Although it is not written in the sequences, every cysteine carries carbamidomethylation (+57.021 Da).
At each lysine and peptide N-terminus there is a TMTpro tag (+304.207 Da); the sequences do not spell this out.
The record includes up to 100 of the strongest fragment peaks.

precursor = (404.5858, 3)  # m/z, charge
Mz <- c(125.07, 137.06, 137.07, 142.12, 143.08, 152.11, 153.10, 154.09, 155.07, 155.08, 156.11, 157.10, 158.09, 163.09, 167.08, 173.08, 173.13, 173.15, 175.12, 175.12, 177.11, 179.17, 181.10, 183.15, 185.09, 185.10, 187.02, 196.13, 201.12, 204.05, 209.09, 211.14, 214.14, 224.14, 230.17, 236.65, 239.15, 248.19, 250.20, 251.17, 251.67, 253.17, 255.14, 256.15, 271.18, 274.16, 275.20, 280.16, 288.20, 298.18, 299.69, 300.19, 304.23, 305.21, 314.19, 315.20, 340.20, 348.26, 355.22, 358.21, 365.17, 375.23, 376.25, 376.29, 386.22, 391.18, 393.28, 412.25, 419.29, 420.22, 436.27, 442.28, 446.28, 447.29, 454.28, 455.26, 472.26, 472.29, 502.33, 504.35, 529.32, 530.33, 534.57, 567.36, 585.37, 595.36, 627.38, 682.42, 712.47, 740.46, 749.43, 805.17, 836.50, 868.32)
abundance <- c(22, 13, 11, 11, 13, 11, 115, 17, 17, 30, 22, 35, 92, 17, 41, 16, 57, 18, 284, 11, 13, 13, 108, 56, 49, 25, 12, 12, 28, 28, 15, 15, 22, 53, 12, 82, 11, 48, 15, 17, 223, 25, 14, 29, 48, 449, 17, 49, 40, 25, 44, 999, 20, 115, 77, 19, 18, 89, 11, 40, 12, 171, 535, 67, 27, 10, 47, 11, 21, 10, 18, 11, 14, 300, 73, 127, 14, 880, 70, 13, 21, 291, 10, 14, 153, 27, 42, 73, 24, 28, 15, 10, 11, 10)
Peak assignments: 175.12 = y1; 288.20 = y2; 375.23 = y3; 472.29 = y4; 236.65 = y4++; 585.37 = y5; 682.42 = y6; 836.50 = y8; 376.25 = b1; 447.29 = b2; 530.33 = b3; 627.38 = b4; 740.46 = b5; 158.09 = y1-NH3; 271.18 = y2-NH3; 358.21 = y3-NH3; 454.28 = y4-H2O; 455.26 = y4-NH3; 567.36 = y5-H2O; 348.26 = a1; 419.29 = a2; 502.33 = a3; 712.47 = a5; 137.07 = int(AT(-h2o)-H2O); 153.10 = int(T(-h2o)P-CO); 155.08 = int(AT(-h2o)); 157.10 = int(PS-CO); 163.09 = int(T(-h2o)P-H2O); 167.08 = int(PS-H2O); 173.13 = int(SL-CO); 181.10 = int(T(-h2o)P); 183.15 = int(PL-CO); 185.09 = int(PS); 201.12 = int(SL); 211.14 = int(PL); 280.16 = int(LPS-H2O); 298.18 = int(LPS); 305.21 = tag ion
Top hit: AAT(-h2o)PLPSLR
Estimated probability: 0.90
Calculated mass: 1210.7358 Da
Precursor mass error: -0.2 ppm
Bonds covered: 8 of 8
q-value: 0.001
Source protein: TSC22 domain family protein 4 (TSC22D4, Q9Y3Q8)
Residues: 209-217
Residues the ladder does not order: none

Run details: The sample was prepared from Homo sapiens. Experimental condition: run type: fraction series; extract: Fe-NTA phosphopeptide enrichment; fraction: 6. Proteins were subjected to digestion with trypsin. Measured on Orbitrap Ascend (HCD).